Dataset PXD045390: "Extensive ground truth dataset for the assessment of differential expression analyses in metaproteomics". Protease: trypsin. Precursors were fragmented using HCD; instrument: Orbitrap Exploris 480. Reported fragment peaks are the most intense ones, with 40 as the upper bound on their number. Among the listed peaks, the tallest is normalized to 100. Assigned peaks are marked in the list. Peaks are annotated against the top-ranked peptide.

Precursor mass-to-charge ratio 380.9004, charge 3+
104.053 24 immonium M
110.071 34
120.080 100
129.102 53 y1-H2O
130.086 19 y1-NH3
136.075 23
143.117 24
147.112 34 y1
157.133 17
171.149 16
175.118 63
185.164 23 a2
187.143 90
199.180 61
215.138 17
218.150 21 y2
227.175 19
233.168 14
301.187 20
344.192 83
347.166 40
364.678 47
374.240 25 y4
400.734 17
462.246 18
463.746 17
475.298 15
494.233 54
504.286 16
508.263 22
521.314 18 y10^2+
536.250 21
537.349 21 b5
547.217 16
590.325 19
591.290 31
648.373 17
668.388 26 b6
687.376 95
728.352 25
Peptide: VLRPAMVGVAK (99%)
Modified residues: none; Chemical formula: C51H93N15O12S; Calculated mass: 1139.6849 Da; Precursor error: -4.8 ppm; Bond coverage: 6 of 10; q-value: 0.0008; Measured neutral mass: 1139.679 Da